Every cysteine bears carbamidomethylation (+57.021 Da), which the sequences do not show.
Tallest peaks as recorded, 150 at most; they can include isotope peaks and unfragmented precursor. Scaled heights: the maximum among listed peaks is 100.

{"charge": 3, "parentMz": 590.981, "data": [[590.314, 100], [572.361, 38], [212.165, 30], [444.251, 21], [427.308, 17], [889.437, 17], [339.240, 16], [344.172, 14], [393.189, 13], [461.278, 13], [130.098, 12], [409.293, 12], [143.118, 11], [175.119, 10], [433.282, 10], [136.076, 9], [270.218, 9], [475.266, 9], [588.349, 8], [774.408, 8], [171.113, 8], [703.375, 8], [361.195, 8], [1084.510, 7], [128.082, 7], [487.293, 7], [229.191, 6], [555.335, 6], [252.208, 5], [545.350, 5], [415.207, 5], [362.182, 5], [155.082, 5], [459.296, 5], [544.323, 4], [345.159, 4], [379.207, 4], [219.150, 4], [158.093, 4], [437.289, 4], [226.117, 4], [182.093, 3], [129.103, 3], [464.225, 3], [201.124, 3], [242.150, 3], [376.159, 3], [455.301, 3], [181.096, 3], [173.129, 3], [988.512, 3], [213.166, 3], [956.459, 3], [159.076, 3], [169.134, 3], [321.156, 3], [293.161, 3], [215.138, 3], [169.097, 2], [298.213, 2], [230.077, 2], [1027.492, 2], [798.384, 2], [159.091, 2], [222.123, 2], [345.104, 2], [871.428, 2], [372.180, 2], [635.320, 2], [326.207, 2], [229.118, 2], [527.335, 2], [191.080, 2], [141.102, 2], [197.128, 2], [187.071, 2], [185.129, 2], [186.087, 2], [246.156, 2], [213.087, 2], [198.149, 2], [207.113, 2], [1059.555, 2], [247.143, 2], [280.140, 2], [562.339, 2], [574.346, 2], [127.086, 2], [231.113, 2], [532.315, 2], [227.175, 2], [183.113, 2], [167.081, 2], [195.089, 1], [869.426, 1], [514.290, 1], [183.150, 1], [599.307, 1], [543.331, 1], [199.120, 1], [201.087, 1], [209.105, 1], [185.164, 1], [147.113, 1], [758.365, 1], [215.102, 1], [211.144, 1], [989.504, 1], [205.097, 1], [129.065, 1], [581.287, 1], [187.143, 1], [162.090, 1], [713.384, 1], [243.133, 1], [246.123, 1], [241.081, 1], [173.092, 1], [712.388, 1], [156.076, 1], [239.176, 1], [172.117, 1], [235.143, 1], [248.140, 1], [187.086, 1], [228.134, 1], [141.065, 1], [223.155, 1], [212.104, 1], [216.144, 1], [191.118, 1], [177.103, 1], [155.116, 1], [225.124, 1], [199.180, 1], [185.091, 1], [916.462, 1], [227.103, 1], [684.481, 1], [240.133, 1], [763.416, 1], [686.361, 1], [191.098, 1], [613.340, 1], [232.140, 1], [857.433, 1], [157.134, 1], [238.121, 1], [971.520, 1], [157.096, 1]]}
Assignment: GLEELGLAVDADLNSVR [0.99]
Modified residues: none
Calculated mass: 1769.9159 Da
Share of listed intensity explained: 14%
Bond coverage: 10 of 16
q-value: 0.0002
Source protein: Acetate kinase (ackA, A0ABY3Z043)
Organism: Streptomyces rimosus
Explained peaks:
ion	m/z
y8	889.437
a2	143.118
y1	175.119
y4	475.266
y5	588.349
y7	774.408
b2	171.113
y6	703.375
y1-17	158.093
y9	988.512
y8-18	871.428
y10	1059.555
b6	599.307
b6-18	581.287
b7	712.388
b2 13C	172.117
y6-17	686.361

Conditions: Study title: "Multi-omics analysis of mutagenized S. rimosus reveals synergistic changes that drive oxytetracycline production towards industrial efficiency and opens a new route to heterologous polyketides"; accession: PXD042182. The sample comes from Streptomyces rimosus subsp. rimosus. For digestion, trypsin was used. Instrument used: Q Exactive HF. Fragments with a clear isotope pattern were recalculated as singly charged ions.